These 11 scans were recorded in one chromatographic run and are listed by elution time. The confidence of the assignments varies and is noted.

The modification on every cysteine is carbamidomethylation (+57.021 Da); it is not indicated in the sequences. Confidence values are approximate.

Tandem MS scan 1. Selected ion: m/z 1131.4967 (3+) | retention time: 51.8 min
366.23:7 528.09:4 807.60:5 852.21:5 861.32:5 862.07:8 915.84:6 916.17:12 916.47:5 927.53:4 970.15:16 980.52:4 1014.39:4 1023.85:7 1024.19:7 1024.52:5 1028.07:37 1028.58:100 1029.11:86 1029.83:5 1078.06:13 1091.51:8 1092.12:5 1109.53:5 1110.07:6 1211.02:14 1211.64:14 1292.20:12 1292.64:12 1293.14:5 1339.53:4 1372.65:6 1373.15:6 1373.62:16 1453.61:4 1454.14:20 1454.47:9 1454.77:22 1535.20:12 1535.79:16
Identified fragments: nothing assigned
Candidates, best first: unidentified

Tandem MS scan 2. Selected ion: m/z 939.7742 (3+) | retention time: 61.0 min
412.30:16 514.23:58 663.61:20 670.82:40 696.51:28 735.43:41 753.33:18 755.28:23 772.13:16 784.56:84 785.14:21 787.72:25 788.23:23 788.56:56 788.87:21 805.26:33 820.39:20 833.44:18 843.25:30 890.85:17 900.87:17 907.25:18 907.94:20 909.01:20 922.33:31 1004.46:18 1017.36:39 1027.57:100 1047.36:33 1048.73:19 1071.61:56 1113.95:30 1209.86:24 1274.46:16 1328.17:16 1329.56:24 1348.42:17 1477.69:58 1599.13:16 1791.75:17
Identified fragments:
412.30 → y_4
784.56 → y_8
1071.61 → y_11
670.82 → y_14++
735.43 → y_15++
907.25 → y_18++
805.26 → b_9
1477.69 → b_15
788.23 → b_16++
1017.36 → b_21++
Candidates, best first:
#1 GKPSPPLGAAEVEDEPTAGDDPGAM[Oxidation]PAPK: tentative, 60%
#2 GKPSPPLGAAEVEDEPTAGDDP[Oxidation]GAMPAPK: speculative, 30%
Taxon: Prymnesium parvum

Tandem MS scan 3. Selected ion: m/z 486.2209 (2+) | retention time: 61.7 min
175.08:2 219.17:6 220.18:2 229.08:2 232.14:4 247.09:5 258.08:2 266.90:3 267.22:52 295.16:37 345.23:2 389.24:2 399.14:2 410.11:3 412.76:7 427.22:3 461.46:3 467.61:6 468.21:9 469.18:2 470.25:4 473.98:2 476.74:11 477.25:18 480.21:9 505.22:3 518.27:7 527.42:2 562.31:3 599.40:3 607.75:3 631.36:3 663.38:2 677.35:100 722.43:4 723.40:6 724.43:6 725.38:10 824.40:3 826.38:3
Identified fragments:
175.08 → y_1
232.14 → y_2
345.23 → y_3
505.22 → y_4
562.31 → y_5
677.35 → y_6
824.40 → y_7
412.76 → y_7++
295.16 → b_2
410.11 → b_3
722.43 → b_6-H2O
723.40 → b_6-NH3
267.22 → a_2
477.25 → p-H2O++
Candidates, best first:
#1 FFN[Deamidated]GCIGR: firm, 99%
Cleavages seen: 7 of 7; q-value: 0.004; Taxon: Prymnesium parvum; Order taken from the database: none

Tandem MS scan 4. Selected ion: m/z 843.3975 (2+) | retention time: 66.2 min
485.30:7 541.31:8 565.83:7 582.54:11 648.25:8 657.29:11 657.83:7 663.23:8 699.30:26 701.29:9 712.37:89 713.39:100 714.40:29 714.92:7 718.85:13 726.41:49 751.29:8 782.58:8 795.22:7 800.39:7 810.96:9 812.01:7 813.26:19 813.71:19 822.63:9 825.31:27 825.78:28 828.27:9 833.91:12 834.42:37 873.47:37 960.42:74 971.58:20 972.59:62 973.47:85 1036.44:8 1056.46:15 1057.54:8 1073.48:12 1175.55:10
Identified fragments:
873.47 → y_9
960.42 → y_10
1073.48 → y_11
751.29 → y_15++
485.30 → b_5
726.41 → b_7
813.26 → b_8
1056.46 → y_11-NH3
795.22 → b_8-H2O
834.42 → p-H2O++
1057.54 → y_11-NH3 M+1
Candidates, best first:
#1 [Formyl]-GVNGEQLSPAEASAEAK: tentative, 40%
#2 anything else: tentative, 60%

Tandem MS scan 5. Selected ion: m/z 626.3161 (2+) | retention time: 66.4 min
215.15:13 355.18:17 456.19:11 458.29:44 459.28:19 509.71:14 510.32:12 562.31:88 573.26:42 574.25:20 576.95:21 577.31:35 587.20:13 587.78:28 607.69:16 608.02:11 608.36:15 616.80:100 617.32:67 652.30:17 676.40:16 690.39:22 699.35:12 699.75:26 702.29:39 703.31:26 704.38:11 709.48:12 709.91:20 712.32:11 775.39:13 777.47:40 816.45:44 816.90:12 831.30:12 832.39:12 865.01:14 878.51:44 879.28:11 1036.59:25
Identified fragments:
690.39 → y_6
777.47 → y_7
878.51 → y_8
1036.59 → y_10
215.15 → b_2
355.18 → b_4-H2O
456.19 → b_5-H2O
616.80 → p-H2O++
Candidates, best first:
#1 VDSATSMDLAIK with an M+1 precursor: good, 85%
#2 anything else: speculative, 15%
Cleavages seen: 4 of 11; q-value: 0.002; Taxon: Prymnesium parvum; Order taken from the database: V1-D2, S3-A4, M7-K12

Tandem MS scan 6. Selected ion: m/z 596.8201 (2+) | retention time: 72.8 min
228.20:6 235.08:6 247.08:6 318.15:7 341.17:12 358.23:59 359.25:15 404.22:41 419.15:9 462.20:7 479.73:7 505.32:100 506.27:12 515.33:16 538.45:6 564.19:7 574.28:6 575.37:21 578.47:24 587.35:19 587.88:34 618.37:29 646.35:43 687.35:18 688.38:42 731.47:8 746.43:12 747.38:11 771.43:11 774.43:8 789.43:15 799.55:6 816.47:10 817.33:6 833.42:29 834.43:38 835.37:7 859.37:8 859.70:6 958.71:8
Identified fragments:
358.23 → y_4
505.32 → y_5
618.37 → y_6
746.43 → y_7
833.42 → y_8
574.28 → b_6
687.35 → b_7
834.43 → b_8
515.33 → y_10-H2O++
228.20 → b_3-H2O
341.17 → b_4-H2O or y_4-NH3
816.47 → b_8-H2O or y_8-NH3
587.35 → p-H2O++
506.27 → y_5 M+1
835.37 → b_8 M+1
Candidates, best first:
#1 GSTISQIFPGGK with an M+1 precursor: good, 90%
#2 YAVQLLTPCK: speculative, 5%
Cleavages seen: 5 of 11; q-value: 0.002; Taxon: Prymnesium parvum; Order taken from the database: G1-I4, P9-K12

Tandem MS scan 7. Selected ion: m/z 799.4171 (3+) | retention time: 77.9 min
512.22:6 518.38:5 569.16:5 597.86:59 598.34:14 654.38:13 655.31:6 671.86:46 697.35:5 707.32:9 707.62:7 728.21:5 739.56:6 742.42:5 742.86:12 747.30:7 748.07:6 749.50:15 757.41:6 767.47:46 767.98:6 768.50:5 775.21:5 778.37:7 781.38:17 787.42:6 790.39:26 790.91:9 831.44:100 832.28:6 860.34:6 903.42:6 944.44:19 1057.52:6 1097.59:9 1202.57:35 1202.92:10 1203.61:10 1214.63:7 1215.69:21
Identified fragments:
1097.59 → y_11
597.86 → y_12++
728.21 → y_22+++
775.21 → b_8
903.42 → b_9
1202.57 → b_12
739.56 → y_7-H2O
Candidates, best first:
#1 LTEGSSEAKPMAPPN[Deamidated]GAIVVGTIR: speculative, 35%
#2 anything else: fair, 65%

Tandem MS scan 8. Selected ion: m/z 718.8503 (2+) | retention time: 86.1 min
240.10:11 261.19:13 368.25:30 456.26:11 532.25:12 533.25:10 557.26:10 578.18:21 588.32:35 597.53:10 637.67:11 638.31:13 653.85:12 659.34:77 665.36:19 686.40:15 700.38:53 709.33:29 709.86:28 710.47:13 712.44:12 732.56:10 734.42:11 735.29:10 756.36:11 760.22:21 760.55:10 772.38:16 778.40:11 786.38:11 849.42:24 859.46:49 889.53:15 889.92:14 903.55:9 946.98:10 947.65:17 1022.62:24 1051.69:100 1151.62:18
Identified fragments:
588.32 → y_5
659.34 → y_6
772.38 → y_7
859.46 → y_8
1022.62 → y_9
1151.62 → y_10
578.18 → b_5
665.36 → b_6
778.40 → b_7
849.42 → b_8
456.26 → y_4-NH3
709.86 → p-H2O++
Candidates, best first:
#1 N[Deamidated]GIEYSIADQVAR: good, 95%
Cleavages seen: 6 of 12; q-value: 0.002; Taxon: Prymnesium parvum; Order taken from the database: N1-I3, D9-R13

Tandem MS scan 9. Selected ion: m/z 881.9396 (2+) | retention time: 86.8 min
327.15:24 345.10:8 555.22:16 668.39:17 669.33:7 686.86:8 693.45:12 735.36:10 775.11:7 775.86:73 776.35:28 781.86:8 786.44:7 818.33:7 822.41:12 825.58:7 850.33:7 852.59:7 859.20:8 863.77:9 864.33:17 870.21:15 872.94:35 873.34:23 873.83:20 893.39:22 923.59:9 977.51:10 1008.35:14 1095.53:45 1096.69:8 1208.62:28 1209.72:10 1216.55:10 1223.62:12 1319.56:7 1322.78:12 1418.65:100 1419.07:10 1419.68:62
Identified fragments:
693.45 → y_5
822.41 → y_6
893.39 → y_7
1008.35 → y_8
1095.53 → y_9
1208.62 → y_10
1418.65 → y_12
345.10 → b_3
555.22 → b_5
668.39 → b_6
870.21 → b_8
327.15 → b_3-H2O
852.59 → b_8-H2O
923.59 → b_9-H2O
1216.55 → b_11-NH3
1319.56 → a_12
872.94 → p-H2O++
669.33 → b_6 M+1
1096.69 → y_9 M+1
1209.72 → y_10 M+1
Candidates, best first:
#1 [Formyl]-MGKPILSDAEYNQLR: fair, 80%
#2 anything else: speculative, 20%

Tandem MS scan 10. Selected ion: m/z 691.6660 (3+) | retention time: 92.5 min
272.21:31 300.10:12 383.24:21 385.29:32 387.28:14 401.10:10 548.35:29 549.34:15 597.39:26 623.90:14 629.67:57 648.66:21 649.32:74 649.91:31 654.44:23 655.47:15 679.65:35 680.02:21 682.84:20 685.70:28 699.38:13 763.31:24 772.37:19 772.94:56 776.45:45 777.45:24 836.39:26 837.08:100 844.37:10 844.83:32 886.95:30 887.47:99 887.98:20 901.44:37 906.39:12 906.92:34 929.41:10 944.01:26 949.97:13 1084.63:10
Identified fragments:
387.28 → y_3
597.39 → y_5
654.44 → y_6
929.41 → y_8
649.32 → y_11++
772.37 → y_13++
837.08 → y_14++
887.47 → y_15++
944.01 → y_16++
300.10 → b_3
401.10 → b_4
776.45 → b_7
949.97 → b_17++
383.24 → b_4-H2O
272.21 → a_3
685.70 → p-H2O+++
777.45 → b_7 M+1
Candidates, best first:
#1 ADLTQ[Deamidated]FVHACDCGPILVR: fair, 80%
#2 anything else: speculative, 20%

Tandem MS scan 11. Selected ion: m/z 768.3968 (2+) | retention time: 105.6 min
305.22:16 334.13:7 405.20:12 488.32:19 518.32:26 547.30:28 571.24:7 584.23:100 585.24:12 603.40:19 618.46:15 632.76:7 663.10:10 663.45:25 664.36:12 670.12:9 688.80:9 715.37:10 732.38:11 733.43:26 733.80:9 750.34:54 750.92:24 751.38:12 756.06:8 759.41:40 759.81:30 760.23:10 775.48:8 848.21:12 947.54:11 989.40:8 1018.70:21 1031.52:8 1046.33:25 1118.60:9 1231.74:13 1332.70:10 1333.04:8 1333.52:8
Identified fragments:
305.22 → y_3
547.30 → y_5
618.46 → y_6
947.54 → y_9
1018.70 → y_10
334.13 → b_3
405.20 → b_4
518.32 → b_5
989.40 → b_10
1118.60 → b_11
1231.74 → b_12
1332.70 → b_13
571.24 → b_6-H2O
759.41 → p-H2O++
Candidates, best first:
#1 [Formyl]-GTFAIADTLAELTGK: good, 90%
Cleavages seen: 9 of 14; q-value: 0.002; Taxon: Prymnesium parvum; Order taken from the database: G1-F3, D7-L9, G14-K15

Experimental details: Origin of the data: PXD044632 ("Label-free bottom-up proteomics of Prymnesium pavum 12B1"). Source species: Prymnesium parvum. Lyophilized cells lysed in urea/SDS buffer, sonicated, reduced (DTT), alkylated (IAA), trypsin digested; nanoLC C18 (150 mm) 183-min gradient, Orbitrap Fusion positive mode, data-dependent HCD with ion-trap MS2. The sample: strain: 12B1; material: lyophilized cell pellet; extract: tryptic peptides (urea/SDS lysate). Digested with trypsin. For these measurements the instrument was Orbitrap Fusion and fragmentation was done by CID. MS2 resolution: low (0.5 m/z tolerance).